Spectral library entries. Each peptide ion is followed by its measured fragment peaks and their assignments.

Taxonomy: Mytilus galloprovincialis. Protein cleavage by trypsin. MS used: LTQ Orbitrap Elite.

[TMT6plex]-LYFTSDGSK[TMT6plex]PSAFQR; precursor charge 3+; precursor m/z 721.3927
101.070 5 Imm-Q
110.071 7
120.081 20 Imm-F
136.075 17 Imm-Y
143.263 3
159.112 7
168.815 4
173.128 3
175.119 22 y1
188.160 3
230.170 85 whole tag
248.180 11
253.241 82
253.956 3
257.255 100
259.274 86
274.121 4
276.836 3
283.144 7
286.151 4 y2-NH3
311.138 6
315.258 36 a1
317.190 5
328.771 3
343.254 34 b1
357.583 3
368.157 3
375.202 3
376.275 4
409.905 3
413.328 3
421.562 4
467.187 3
467.339 3
474.718 3
499.696 5
505.335 3
506.317 15 b2
523.451 4
527.476 3
541.702 3
576.387 6
576.431 4
605.998 3
608.311 6 y5
625.388 8 a3
641.166 4
644.369 7
653.377 6 b3
669.413 4
705.365 32 y6
726.438 4
757.448 9
880.795 4
896.467 4
911.586 4
925.448 4
929.525 4
956.485 16 b6
999.596 7
1003.027 5
1003.545 4
1049.547 23
1051.545 3
1052.558 14
1075.976 4
1082.557 6 b8-H2O
1094.411 4
1100.535 4 b8
1100.681 9
1117.567 7
1126.654 6
1163.695 5
1206.669 14 y9
1260.198 4
1285.804 5
1290.259 4
1306.698 5
1313.163 5
1394.869 5
1409.743 5
1449.944 5
1491.518 5
1495.961 6
1500.708 6
1501.722 7
1503.737 6
1509.770 18 y12
1637.666 7
1656.830 8 y13
1662.764 7
1665.788 7
1702.382 6
1830.867 6
1847.641 5
1847.895 19
1848.922 6
1850.908 9
1920.432 6
1961.618 6
Assignment confidence: near certain, 99%

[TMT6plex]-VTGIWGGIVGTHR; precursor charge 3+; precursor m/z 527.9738
100.169 5
110.071 47 Imm-H
120.080 8
132.051 4
133.637 5
136.076 5
140.003 4
142.750 4
143.118 16
153.042 5
158.092 7 y1-NH3
159.091 100 Imm-W
160.766 5
162.143 8
163.916 4
166.980 5
167.155 5
170.060 9
171.035 5
175.119 39 y1
175.157 5
187.087 9
189.910 5
194.083 5
197.909 5
201.939 5
204.372 6
206.045 5
222.092 5
228.134 7 int(GGI)
230.170 37 whole tag
248.181 21
248.496 5
249.109 5
252.146 9
253.242 40
257.003 6
257.144 5
257.254 56
259.274 45
295.150 8 y2-NH3
301.130 14 int(WGG)
301.208 7
301.244 12 a1
305.512 7
309.274 6
315.259 5
329.239 14 b1
343.255 9
377.687 6
386.218 6
407.750 7
413.170 7
421.661 6
430.287 16 b2
453.221 13 y4-NH3
458.876 6
459.313 11 a3
469.300 6 b3-H2O
470.247 59 y4
487.307 94 b3
508.726 6
513.871 6
523.673 6
544.330 14
552.287 9 y5-NH3
560.508 6
569.315 87 y5
572.396 73 a4
579.302 6
599.798 7
600.391 95 b4
612.353 6
674.503 7
706.824 8
714.435 23
739.416 26 y7
779.409 8 y8-NH3
796.440 94 y8
815.757 8
843.491 16 b6
851.547 8
854.510 7
872.517 18 a7
881.433 8
900.510 61 b7
963.646 8
993.370 8
996.809 8
1068.353 13
1178.785 11
1189.827 10
1287.052 9
1341.174 10
1395.067 14
1411.378 9
1413.736 10
Assignment confidence: near certain, 99%